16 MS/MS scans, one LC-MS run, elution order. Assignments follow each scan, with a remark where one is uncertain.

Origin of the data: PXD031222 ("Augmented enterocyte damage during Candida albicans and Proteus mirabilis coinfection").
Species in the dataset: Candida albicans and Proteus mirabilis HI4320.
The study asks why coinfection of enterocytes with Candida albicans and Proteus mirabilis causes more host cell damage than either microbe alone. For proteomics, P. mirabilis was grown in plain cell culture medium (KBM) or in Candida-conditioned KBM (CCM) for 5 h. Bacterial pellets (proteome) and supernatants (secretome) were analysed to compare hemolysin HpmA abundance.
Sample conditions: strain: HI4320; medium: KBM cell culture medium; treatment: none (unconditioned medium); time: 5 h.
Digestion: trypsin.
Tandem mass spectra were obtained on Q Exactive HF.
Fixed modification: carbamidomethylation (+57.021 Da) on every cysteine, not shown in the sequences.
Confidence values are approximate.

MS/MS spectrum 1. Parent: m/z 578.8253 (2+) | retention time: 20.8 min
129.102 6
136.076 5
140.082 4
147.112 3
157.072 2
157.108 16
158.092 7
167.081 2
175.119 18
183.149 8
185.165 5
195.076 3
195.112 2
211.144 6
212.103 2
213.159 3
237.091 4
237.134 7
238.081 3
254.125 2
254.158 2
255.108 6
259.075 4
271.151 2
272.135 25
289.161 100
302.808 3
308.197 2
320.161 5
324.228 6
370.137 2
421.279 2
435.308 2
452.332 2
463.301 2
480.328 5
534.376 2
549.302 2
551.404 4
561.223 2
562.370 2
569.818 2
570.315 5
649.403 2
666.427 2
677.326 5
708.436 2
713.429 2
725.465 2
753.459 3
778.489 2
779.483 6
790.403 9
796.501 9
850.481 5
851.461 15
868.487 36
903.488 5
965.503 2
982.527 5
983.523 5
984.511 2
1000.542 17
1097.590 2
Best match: RPILVSSDNR (almost certain, 99%)
Modified residues: none
Calculated mass: 1155.6360 Da
Precursor mass error: +0.0 ppm
Explained intensity: 78%
Bonds covered: 8 of 9
From protein: Glutaredoxin-related protein (PMI1555, B4EY69)
Residues: 98-107
Precursor neutral mass: 1155.636 Da
Stretches of unproven order: V5-S6
Identified fragments: y(1) 175.119, y(2) 289.161, y(6) 677.326, y(7) 790.403, y(8) 903.488, y(9) 1000.542, b(2) 254.158, b(4) 480.328, b(6) 666.427, b(7) 753.459, b(8) 868.487, b(9) 982.527, y(1)-H2O 157.108, y(1)-NH3 158.092, y(2)-H2O 271.151, y(2)-NH3 272.135, y(5)-NH3 561.223, y(9)-NH3 983.523, b(2)-NH3 237.134, b(4)-NH3 463.301, b(5)-NH3 562.370, b(6)-NH3 649.403, b(8)-H2O 850.481, b(8)-NH3 851.461, b(9)-NH3 965.503, a(4) 452.332, a(7) 725.465, parent-H2O²⁺ 569.818, parent-NH3²⁺ 570.315, int. PI-CO 183.149, int. LV-CO 185.165, int. PI 211.144, int. LV 213.159, int. PIL 324.228

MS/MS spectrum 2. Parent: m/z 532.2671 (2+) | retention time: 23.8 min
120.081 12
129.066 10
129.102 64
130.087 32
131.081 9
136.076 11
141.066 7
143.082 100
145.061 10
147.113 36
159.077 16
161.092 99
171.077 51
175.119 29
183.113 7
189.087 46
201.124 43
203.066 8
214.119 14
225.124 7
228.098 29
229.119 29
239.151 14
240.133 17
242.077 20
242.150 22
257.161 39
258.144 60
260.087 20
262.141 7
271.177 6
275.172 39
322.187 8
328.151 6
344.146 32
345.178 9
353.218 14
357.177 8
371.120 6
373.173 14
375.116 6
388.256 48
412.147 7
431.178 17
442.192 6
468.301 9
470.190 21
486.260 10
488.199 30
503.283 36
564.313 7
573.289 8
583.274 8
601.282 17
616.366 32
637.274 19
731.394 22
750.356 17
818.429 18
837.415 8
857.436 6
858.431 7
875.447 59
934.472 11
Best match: STGSDLDLQK (almost certain, 99%)
Modified residues: none
Calculated mass: 1062.5193 Da
Precursor mass error: +0.3 ppm
Explained intensity: 68%
Bonds covered: 8 of 9
From protein: Chromosome partition protein MukE (mukE, B4ET38)
Residues: 148-157
Precursor neutral mass: 1062.520 Da
Stretches of unproven order: S1-T2
Identified fragments: y(1) 147.113, y(2) 275.172, y(3) 388.256, y(4) 503.283, y(5) 616.366, y(6) 731.394, y(7) 818.429, y(8) 875.447, b(2) 189.087, y(1)-H2O 129.102, y(1)-NH3 130.087, y(2)-H2O 257.161, y(2)-NH3 258.144, y(4)-NH3 486.260, y(8)-H2O 857.436, b(2)-H2O 171.077, b(3)-H2O 228.098, a(2) 161.092, int. TG-CO 131.081, int. TG-H2O 141.066, int. GS 145.061, int. TG 159.077, int. DL-CO 201.124, int. SD 203.066, int. DL 229.119, int. GSD-H2O 242.077, int. LQ 242.150, int. GSD 260.087, int. DLD 344.146, int. DLQ 357.177, int. GSDL 373.173, int. SDLD 431.178

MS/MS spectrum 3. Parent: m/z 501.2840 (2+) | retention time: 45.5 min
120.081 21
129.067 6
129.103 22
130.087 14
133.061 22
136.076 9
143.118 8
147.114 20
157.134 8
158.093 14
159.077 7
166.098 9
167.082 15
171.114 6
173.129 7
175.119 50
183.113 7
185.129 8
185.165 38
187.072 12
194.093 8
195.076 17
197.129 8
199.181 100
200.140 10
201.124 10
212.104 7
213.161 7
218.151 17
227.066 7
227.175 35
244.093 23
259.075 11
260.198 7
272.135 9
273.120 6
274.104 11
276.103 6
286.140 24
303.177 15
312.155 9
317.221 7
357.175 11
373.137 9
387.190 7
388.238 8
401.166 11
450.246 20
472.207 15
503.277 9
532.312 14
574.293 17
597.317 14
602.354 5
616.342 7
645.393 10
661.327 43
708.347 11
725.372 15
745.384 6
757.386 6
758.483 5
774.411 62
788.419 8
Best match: DQLLASNLK (highly likely, 90%)
Modified residues: none
Calculated mass: 1000.5553 Da
Precursor mass error: -1.9 ppm
Explained intensity: 14%
Bonds covered: 5 of 8
From protein: Cell division protein FtsQ (ftsQ, B4F108)
Residues: 179-187
Precursor neutral mass: 1000.553 Da
Stretches of unproven order: D1-Q2, A5-N7
Identified fragments: y(1) 147.114, y(2) 260.198, y(5) 532.312, y(6) 645.393, y(7) 758.483, b(2) 244.093, b(3) 357.175, y(1)-H2O 129.103, y(1)-NH3 130.087, b(2)-NH3 227.066
Likely co-fragmented peptide: QM[Oxidation]QFFGAR, charge 2, m/z 500.74; its peaks: y(1) 175.119, b(2) 276.103, y(3) 303.177, y(4) 450.246, y(5) 597.317, y(6) 725.372

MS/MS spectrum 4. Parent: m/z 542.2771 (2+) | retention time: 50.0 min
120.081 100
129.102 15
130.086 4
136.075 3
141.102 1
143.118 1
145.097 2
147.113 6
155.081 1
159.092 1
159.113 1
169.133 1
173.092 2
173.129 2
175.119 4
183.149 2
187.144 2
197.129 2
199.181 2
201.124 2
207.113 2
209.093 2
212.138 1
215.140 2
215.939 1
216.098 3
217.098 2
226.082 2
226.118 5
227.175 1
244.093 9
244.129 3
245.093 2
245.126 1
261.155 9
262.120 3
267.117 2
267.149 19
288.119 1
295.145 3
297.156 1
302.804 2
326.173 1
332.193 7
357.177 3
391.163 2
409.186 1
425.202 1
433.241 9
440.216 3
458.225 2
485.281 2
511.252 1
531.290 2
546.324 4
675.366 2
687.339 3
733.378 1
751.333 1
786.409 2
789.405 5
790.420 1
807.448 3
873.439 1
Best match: FFNELTANK (almost certain, 99%)
Modified residues: none
Calculated mass: 1082.5397 Da
Precursor mass error: -0.0 ppm
Explained intensity: 77%
Bonds covered: 7 of 8
From protein: Membrane protein (PMI1969, B4F0I7)
Residues: 227-235
Precursor neutral mass: 1082.540 Da
Stretches of unproven order: none
Identified fragments: y(1) 147.113, y(2) 261.155, y(3) 332.193, y(4) 433.241, y(5) 546.324, y(6) 675.366, y(7) 789.405, b(2) 295.145, b(3) 409.186, y(1)-H2O 129.102, y(1)-NH3 130.086, y(2)-NH3 244.129, a(2) 267.149, int. TA-CO 145.097, int. TA-H2O 155.081, int. TA 173.092, int. LT-CO 187.144, int. LT-H2O 197.129, int. LT 215.140, int. NE-CO 216.098, int. NE-H2O 226.082, int. NE 244.093, int. FN 262.120, int. NEL 357.177, int. FNE 391.163, int. NELT 458.225, F immonium 120.081

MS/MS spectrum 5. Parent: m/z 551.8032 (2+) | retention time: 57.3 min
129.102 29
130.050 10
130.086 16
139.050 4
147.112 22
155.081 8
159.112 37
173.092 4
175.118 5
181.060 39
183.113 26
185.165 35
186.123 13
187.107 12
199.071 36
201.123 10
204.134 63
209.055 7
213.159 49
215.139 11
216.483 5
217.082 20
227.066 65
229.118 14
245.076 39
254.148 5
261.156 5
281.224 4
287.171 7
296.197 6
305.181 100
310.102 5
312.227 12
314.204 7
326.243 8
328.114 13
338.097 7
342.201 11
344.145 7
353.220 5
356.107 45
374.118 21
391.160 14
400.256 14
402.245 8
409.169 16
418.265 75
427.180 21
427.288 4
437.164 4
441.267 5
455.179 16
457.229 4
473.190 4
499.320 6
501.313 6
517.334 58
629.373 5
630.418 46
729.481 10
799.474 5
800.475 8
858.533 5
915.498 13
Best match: EDEVIVLTGK (almost certain, 99%)
Modified residues: none
Calculated mass: 1101.5918 Da
Precursor mass error: +0.1 ppm
Explained intensity: 73%
Bonds covered: 8 of 9
From protein: Large ribosomal subunit protein uL24 (rplX, B4F1J5)
Residues: 8-17
Precursor neutral mass: 1101.592 Da
Stretches of unproven order: E1-D2
Identified fragments: y(1) 147.112, y(2) 204.134, y(3) 305.181, y(4) 418.265, y(5) 517.334, y(6) 630.418, y(7) 729.481, y(8) 858.533, b(2) 245.076, b(3) 374.118, b(4) 473.190, y(1)-H2O 129.102, y(1)-NH3 130.086, y(2)-H2O 186.123, y(2)-NH3 187.107, y(3)-H2O 287.171, y(4)-H2O 400.256, y(5)-H2O 499.320, b(2)-H2O 227.066, b(3)-H2O 356.107, b(4)-H2O 455.179, a(2) 217.082, int. VI-CO 185.165, int. EV-CO 201.123, int. VI 213.159, int. LT 215.139, int. EV 229.118, int. VLT-H2O 296.197, int. VIV 312.227, int. VLT 314.204, int. IVL 326.243, int. EVI 342.201, int. DEV 344.145, int. IVLT 427.288, int. EVIV 441.267, int. DEVI 457.229
Likely co-fragmented peptide: SVDGIQVGIGR, charge 2, m/z 550.81; its peaks: y(1) 175.118, y(4) 402.245, y(5) 501.313, y(6) 629.373, y(8) 799.474

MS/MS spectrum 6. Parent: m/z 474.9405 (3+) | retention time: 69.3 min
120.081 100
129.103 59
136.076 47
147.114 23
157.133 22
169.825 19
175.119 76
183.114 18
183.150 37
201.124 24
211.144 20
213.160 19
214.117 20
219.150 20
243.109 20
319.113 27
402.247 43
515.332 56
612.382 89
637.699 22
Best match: VNQLGVAEPLVQR (highly likely, 90%)
Modified residues: none
Calculated mass: 1421.7991 Da
Precursor mass error: +0.4 ppm
Explained intensity: 37%
Bonds covered: 5 of 12
From protein: Protein translocase subunit SecD (secD, B4EU15)
Residues: 238-250
Precursor neutral mass: 1421.800 Da
Stretches of unproven order: V1-N2, Q3-E8, V11-Q12
Identified fragments: y(1) 175.119, y(3) 402.247, y(4) 515.332, y(5) 612.382, b(2) 214.117

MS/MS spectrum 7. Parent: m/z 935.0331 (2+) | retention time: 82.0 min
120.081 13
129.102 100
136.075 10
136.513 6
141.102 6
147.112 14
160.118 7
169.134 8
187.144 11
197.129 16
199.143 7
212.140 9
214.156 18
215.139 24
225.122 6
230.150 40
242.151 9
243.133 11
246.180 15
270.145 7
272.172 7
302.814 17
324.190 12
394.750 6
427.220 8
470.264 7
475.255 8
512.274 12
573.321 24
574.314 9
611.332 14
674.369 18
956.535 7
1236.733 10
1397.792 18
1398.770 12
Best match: ELTKPATLEVITPTEVK (highly likely, 90%)
Modified residues: none
Calculated mass: 1868.0506 Da
Precursor mass error: +0.5 ppm
Explained intensity: 46%
Bonds covered: 6 of 16
From protein: Pseudouridine synthase (rsuA, B4ET95)
Residues: 159-175
Precursor neutral mass: 1868.052 Da
Stretches of unproven order: E1-L2, T3-K4, P5-I11, P13-E15
Identified fragments: y(1) 147.112, y(2) 246.180, y(5) 573.321, y(6) 674.369, y(13) 1397.792, b(2) 243.133, y(1)-H2O 129.102, b(2)-H2O 225.122, a(2) 215.139, int. PAT 270.145, int. PTEV 427.220

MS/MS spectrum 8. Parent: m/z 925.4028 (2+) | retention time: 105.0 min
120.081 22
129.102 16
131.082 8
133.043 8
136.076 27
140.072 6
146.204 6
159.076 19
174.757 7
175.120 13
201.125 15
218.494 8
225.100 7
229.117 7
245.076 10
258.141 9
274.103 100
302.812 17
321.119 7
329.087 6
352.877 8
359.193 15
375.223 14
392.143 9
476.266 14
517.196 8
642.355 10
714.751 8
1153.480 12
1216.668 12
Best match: TGDIYFDECCLTVEK (highly likely, 90%)
Modified residues: only the fixed ones
Calculated mass: 1848.7910 Da
Precursor mass error: +0.0 ppm
Explained intensity: 68%
Bonds covered: 5 of 14
From protein: Ferrochelatase (hemH, B4F1Q1)
Residues: 203-217
Precursor neutral mass: 1848.791 Da
Stretches of unproven order: T1-G2, I4-F6, D7-L11, V13-K15
Identified fragments: y(3) 375.223, y(4) 476.266, y(9) 1153.480, b(2) 159.076, b(3) 274.103, y(1)-H2O 129.102, y(2)-H2O 258.141, a(2) 131.082, int. TV 201.125, int. DI 229.117, int. DE 245.076, int. FDE 392.143, F immonium 120.081, C(cam) immonium 133.043, Y immonium 136.076

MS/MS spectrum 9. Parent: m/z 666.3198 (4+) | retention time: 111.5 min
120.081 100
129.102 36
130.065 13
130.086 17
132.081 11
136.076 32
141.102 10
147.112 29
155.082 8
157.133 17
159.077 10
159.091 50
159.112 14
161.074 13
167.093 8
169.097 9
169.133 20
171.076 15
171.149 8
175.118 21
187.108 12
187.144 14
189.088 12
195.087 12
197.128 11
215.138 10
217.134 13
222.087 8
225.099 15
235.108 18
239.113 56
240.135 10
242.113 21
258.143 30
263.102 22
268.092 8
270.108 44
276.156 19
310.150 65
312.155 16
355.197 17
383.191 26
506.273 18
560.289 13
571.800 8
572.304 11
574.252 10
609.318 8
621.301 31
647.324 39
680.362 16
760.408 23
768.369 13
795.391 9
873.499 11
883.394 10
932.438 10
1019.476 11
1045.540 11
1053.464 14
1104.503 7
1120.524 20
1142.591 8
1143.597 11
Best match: THAPVDFDTSVASTITSHDAGYIEK (almost certain, 99%)
Modified residues: none
Calculated mass: 2661.2558 Da
Precursor mass error: -2.2 ppm
Explained intensity: 66%
Bonds covered: 15 of 24
From protein: Formate acetyltransferase (pflB, B4EV98)
Residues: 68-92
Precursor neutral mass: 2661.250 Da
Stretches of unproven order: T1-H2, P4-V5, S10-I15, G21-I23
Identified fragments: y(1) 147.112, y(2) 276.156, y(5) 609.318, y(6) 680.362, y(7) 795.391, y(8) 932.438, y(9) 1019.476, y(10) 1120.524, y(16)³⁺ 560.289, b(2) 239.113, b(3) 310.150, b(5) 506.273, b(6) 621.301, b(7) 768.369, b(8) 883.394, y(1)-H2O 129.102, y(1)-NH3 130.086, y(2)-H2O 258.143, b(10)-H2O 1053.464, int. AP-CO 141.102, int. AS 159.077, int. SV-CO 159.112, int. AP 169.097, int. PV-CO 169.133, int. TS-H2O 171.076, int. SV 187.108, int. TI-CO 187.144, int. TS 189.088, int. PV 197.128, int. TI 215.138, int. SH 225.099, int. DF-CO 235.108, int. DF 263.102, int. PVD 312.155, int. APVD 383.191, int. PVDFD 574.252, F immonium 120.081, Y immonium 136.076

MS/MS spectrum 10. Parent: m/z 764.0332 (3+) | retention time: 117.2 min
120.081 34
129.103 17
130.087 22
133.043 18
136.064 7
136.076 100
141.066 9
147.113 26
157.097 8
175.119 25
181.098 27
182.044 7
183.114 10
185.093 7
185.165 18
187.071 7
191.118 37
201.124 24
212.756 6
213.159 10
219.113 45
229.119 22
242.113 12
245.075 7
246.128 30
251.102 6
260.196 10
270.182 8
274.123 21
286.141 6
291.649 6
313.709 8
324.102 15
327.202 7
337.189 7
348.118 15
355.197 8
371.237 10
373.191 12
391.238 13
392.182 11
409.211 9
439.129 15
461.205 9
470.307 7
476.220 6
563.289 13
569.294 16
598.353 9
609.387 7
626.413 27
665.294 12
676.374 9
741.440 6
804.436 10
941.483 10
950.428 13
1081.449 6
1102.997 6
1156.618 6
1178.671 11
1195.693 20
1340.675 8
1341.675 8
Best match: LDYCLVGEPSSQHQLGDMIK (almost certain, 99%)
Modified residues: only the fixed ones
Calculated mass: 2289.0770 Da
Precursor mass error: +0.4 ppm
Explained intensity: 41%
Bonds covered: 11 of 19
From protein: Succinyl-diaminopimelate desuccinylase (dapE, B4EY70)
Residues: 156-175
Precursor neutral mass: 2289.078 Da
Stretches of unproven order: L1-D2, C4-L5, V6-E8, P9-Q12, G16-D17
Identified fragments: y(1) 147.113, y(2) 260.196, y(3) 391.238, y(5) 563.289, y(6) 676.374, y(7) 804.436, y(8) 941.483, y(12) 1340.675, b(2) 229.119, b(3) 392.182, b(5) 665.294, b(8) 950.428, y(1)-H2O 129.103, y(1)-NH3 130.087, a(2) 201.124, int. LVG 270.182, int. VGE 286.141, int. CLV 373.191, int. DYC 439.129, C(cam) immonium 133.043, Y immonium 136.076, y(12)+i 1341.675

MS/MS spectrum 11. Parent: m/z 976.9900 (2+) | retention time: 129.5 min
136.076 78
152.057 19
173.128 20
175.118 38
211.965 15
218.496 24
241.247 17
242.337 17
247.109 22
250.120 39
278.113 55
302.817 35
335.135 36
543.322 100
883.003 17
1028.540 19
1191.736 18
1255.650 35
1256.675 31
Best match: NYGYTVLDIQQDGPTIR (highly likely, 90%)
Modified residues: none
Calculated mass: 1951.9640 Da
Precursor mass error: +0.8 ppm
Explained intensity: 60%
Bonds covered: 5 of 16
From protein: Putative sulfur carrier protein YedF (PMI0042, B4F2X8)
Residues: 59-75
Precursor neutral mass: 1951.965 Da
Stretches of unproven order: N1-Y2, Y4-V6, L7-D12, G13-I16
Identified fragments: y(1) 175.118, y(5) 543.322, y(11) 1255.650, b(2) 278.113, b(3) 335.135, a(2) 250.120, Y immonium 136.076

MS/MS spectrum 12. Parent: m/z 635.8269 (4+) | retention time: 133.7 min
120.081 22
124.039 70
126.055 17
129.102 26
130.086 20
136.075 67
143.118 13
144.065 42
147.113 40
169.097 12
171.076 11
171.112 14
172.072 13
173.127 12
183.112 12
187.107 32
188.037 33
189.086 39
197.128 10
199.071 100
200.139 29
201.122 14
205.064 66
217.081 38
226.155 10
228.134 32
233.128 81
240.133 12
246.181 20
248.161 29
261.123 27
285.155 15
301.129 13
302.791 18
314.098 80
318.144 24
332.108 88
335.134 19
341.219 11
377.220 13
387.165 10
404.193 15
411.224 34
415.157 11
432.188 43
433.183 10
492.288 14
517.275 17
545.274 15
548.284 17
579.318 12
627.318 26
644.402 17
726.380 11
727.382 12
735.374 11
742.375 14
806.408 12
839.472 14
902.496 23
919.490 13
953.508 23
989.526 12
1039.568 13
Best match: DTDVPYGNIVALNEHAAVLHYTK (highly likely, 90%)
Modified residues: none
Calculated mass: 2539.2707 Da
Precursor mass error: +3.1 ppm
Explained intensity: 39%
Bonds covered: 7 of 22
From protein: Xaa-Pro dipeptidase (pepQ, B4EWE3)
Residues: 210-232
Precursor neutral mass: 2539.278 Da
Stretches of unproven order: D1-T2, V4-E14, H15-L19
Identified fragments: y(1) 147.113, y(2) 248.161, y(3) 411.224, y(4) 548.284, y(9) 1039.568, b(2) 217.081, b(3) 332.108, y(1)-H2O 129.102, y(1)-NH3 130.086, b(2)-H2O 199.071, b(3)-H2O 314.098, a(2) 189.086, int. GNI 285.155, int. PYG 318.144, int. YGN 335.134, Y immonium 136.075
Likely co-fragmented peptide: GM[Oxidation]INLVSYMVK, charge 2, m/z 635.83; its peaks: b(2) 205.064, y(2) 246.181, y(3) 377.220, b(4) 432.188, b(5) 545.274, y(5) 627.318, y(6) 726.380, y(7) 839.472, y(8) 953.508

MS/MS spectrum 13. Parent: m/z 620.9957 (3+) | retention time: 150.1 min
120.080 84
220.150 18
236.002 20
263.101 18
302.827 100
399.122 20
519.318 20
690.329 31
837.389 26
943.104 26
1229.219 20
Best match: IIGHTFIEIFDEEAVK (about even, 60%)
Precursor neutral mass: 1859.965 Da
Identified fragments: y(6) 690.329, y(7) 837.389, F immonium 120.080

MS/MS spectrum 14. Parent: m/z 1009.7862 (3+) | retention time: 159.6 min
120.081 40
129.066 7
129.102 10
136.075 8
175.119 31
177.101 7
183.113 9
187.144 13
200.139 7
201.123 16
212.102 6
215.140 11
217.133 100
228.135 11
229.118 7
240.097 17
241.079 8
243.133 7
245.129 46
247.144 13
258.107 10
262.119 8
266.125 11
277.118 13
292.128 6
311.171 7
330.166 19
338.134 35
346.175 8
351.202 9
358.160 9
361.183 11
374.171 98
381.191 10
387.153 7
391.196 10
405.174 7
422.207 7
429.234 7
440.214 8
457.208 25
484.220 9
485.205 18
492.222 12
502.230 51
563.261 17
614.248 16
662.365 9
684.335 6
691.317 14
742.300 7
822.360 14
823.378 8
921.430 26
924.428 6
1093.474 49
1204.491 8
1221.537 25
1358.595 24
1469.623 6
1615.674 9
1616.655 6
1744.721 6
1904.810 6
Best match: [Gln->pyro-Glu]-QEPFEQVTIDIEEQHQGDVMQAMGER (almost certain, 99%)
Modified residues: cyclisation to pyroglutamate on the N-terminus
Calculated mass: 3026.3386 Da
Precursor mass error: -0.6 ppm
Explained intensity: 57%
Bonds covered: 17 of 25
From protein: Large ribosomal subunit assembly factor BipA (typA, B4EZC1)
Residues: 397-422
Precursor neutral mass: 3026.337 Da
Stretches of unproven order: Q1-E2, V7-I11, E13-Q14, G17-D18, G24-E25
Identified fragments: y(1) 175.119, y(3) 361.183, y(4) 492.222, y(5) 563.261, y(6) 691.317, y(7) 822.360, y(8) 921.430, y(10) 1093.474, y(11) 1221.537, y(12) 1358.595, y(14) 1615.674, y(15) 1744.721, b(2) 241.079, b(3) 338.134, b(4) 485.205, b(5) 614.248, b(6) 742.300, y(11)-NH3 1204.491, y(13)-NH3 1469.623, a(4) 457.208, int. TID 330.166, int. DIE 358.160, int. EPF 374.171, int. EEQ 387.153, int. FEQ 405.174, int. VTID 429.234, int. PFEQ 502.230, F immonium 120.081

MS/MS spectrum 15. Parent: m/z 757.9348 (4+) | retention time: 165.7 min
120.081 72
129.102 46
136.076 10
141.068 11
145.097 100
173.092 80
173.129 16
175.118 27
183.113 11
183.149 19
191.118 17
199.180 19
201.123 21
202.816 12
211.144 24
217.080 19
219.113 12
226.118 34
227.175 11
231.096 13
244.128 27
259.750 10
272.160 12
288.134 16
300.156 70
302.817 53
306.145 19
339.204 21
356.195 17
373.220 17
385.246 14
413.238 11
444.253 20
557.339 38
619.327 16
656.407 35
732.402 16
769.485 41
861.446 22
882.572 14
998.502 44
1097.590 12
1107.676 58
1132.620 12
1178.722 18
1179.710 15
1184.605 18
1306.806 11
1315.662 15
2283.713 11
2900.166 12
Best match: TAAFSLPLLHNLDESLKAPQILVLAPTR (highly likely, 90%)
Modified residues: none
Calculated mass: 3027.7121 Da
Precursor mass error: -0.7 ppm
Explained intensity: 66%
Bonds covered: 12 of 27
From protein: ATP-dependent RNA helicase DeaD (deaD, B4F2C5)
Residues: 63-90
Precursor neutral mass: 3027.710 Da
Stretches of unproven order: T1-A2, F4-L16, P19-Q20, P26-T27
Identified fragments: y(1) 175.118, y(3) 373.220, y(4) 444.253, y(5) 557.339, y(6) 656.407, y(7) 769.485, y(7)²⁺ 385.246, y(8) 882.572, y(10) 1107.676, y(11) 1178.722, y(12) 1306.806, b(2) 173.092, b(3) 244.128, y(3)-NH3 356.195, b(3)-H2O 226.118, a(2) 145.097, int. SL-CO 173.129, int. SL-H2O 183.113, int. LP-CO 183.149, int. AF-CO 191.118, int. LL-CO 199.180, int. SL 201.123, int. LP 211.144, int. ES 217.080, int. AF 219.113, int. LL 227.175, int. AFS-H2O 288.134, int. AFS 306.145, int. PQI 339.204, F immonium 120.081
Likely co-fragmented peptide: ADLIIDTSEMSVHELAEMLR, charge 3, m/z 758.38; its peaks: b(3) 300.156, b(4) 413.238, y(6) 732.402, y(7) 861.446, y(8) 998.502, y(10) 1184.605

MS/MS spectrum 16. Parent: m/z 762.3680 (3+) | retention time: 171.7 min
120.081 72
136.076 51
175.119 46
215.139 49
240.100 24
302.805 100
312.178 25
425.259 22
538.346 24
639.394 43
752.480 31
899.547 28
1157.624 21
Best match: LEQSYDNFMEEFLTILHR (highly likely, 90%)
Modified residues: none
Calculated mass: 2284.0834 Da
Precursor mass error: -0.5 ppm
Explained intensity: 77%
Bonds covered: 8 of 17
From protein: Tol-Pal system protein TolQ (tolQ, B4ESS1)
Residues: 202-219
Precursor neutral mass: 2284.082 Da
Stretches of unproven order: L1-M9
Identified fragments: y(1) 175.119, y(2) 312.178, y(3) 425.259, y(4) 538.346, y(5) 639.394, y(6) 752.480, y(7) 899.547, y(9) 1157.624, a(2) 215.139, F immonium 120.081, Y immonium 136.076